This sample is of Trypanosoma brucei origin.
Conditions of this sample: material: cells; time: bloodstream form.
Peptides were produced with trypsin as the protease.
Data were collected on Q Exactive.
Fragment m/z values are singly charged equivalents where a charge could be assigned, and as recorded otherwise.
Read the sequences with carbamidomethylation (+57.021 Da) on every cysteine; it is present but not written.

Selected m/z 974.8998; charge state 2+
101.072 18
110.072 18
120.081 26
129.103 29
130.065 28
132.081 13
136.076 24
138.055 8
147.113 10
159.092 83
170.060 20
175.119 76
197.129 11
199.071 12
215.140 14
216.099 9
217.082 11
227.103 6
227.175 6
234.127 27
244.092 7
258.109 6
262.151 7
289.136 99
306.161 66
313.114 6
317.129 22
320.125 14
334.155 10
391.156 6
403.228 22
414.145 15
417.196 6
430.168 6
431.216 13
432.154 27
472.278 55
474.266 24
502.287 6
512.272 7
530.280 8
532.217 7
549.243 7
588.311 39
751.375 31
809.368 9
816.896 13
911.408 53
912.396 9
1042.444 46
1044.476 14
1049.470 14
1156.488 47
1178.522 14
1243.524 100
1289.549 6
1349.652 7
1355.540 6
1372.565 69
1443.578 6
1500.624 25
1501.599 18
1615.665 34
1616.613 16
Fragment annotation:
175.119 → y1
403.228 → y3
474.266 → y4
588.311 → y5
751.375 → y6
911.408 → y7
1042.444 → y8
1156.488 → y9
1243.524 → y10
1372.565 → y11
1500.624 → y13
1615.665 → y14
334.155 → b2
1355.540 → y11-NH3
306.161 → a2
199.071 → int. ES-H2O
217.082 → int. ES
244.092 → int. DGA
258.109 → int. GAE
320.125 → int. FDG
120.081 → imm(F)
136.076 → imm(Y)
159.092 → imm(W)
Leading candidate: WFDGAESNMCYNALDR
Assignment confidence: 0.99
Mods: only the fixed ones
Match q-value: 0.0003
Protein match: Acetyl-coenzyme A synthetase (Tb08.26A17.430, Q57XD7)
Taxon: Trypanosoma brucei
Precursor neutral mass: 1947.785 Da
Order not shown by the fragments: W1-F2, G4-A5, L14-D15